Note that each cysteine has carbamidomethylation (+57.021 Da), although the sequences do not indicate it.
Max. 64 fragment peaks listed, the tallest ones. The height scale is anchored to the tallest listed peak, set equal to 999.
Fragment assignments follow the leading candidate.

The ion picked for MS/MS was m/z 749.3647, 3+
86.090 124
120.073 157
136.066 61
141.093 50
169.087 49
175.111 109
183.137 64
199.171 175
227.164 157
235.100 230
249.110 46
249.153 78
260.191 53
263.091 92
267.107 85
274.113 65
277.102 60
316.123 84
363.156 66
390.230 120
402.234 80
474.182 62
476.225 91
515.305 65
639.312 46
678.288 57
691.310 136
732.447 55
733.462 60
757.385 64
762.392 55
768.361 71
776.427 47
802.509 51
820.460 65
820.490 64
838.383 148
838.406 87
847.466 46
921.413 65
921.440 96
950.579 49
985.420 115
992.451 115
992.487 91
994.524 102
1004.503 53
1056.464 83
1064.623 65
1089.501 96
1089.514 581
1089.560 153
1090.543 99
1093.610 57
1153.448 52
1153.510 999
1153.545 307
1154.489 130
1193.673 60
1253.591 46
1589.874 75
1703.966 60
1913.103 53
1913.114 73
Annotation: 476.23 -> y3 +WDR | 691.31 -> y5 +NT | 838.38 -> y6 +F | 985.42 -> y7 +M[Oxidation] | 1056.46 -> y8 +A | 1153.51 -> y9 +P | 994.52 -> b9 | 992.45 -> y8-CH4SO | 1089.51 -> y9-CH4SO | 776.43 -> b7-H2O | 847.47 -> b8-H2O | 678.29 -> internal PAM[Oxidation]FNT
Candidates, best first: {"IIYLGSFAEVPAM[Oxidation]FNTWDR": 0.90}
Chemical formula: C105H152N24O29S; Share of listed intensity explained: 36%; Backbone bonds with an ion: 7 of 18; Measured neutral mass: 2245.072 Da; Residues whose order the peaks leave open: I1-E9, N15-T16, W17-R19

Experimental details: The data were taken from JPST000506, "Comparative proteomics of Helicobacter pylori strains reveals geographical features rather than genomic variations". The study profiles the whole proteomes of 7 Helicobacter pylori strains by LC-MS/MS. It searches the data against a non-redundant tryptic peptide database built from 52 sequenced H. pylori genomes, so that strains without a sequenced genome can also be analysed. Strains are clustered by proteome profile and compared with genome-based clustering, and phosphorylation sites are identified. Sample details: organism: Helicobacter pylori. Cleaved with trypsin.